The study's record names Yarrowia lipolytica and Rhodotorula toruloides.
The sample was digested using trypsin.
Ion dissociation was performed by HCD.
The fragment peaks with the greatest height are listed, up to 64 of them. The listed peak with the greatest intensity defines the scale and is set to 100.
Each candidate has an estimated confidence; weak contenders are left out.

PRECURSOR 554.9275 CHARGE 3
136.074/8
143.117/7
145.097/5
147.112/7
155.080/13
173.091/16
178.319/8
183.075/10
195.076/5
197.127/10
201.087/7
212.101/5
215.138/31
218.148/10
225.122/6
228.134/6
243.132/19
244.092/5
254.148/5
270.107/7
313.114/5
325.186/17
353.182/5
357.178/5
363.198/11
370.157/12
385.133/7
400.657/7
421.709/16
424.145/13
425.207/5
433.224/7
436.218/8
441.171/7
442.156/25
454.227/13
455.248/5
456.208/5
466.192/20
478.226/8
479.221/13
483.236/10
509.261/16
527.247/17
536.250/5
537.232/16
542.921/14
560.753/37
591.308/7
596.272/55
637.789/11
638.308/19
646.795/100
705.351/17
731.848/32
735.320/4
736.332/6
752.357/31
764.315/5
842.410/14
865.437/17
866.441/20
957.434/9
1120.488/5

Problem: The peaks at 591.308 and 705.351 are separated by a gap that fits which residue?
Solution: For a gap of 114.043, the match is asparagine (N), with residue mass 114.043.

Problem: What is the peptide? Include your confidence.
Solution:
- EAGLTAYN(deam)HNLDTSR, 99%

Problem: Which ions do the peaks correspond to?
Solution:
y11++: 646.80
y10++: 596.27
y9++: 560.75
y13++: 731.85
internal LT: 215.14
y6: 705.35
y7++: 421.71
a2: 173.09
y7: 842.41
b5-H2O: 454.23
y8++: 479.22
y11-H2O++: 637.79
y3: 363.20
internal LT-H2O: 197.13
b2-H2O: 183.08
y8: 957.43
imm Y: 136.07
y4: 478.23
y5: 591.31
b2: 201.09
internal NL: 228.13
y6++: 353.18

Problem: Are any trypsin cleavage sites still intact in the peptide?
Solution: Zero.

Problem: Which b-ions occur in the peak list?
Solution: b2.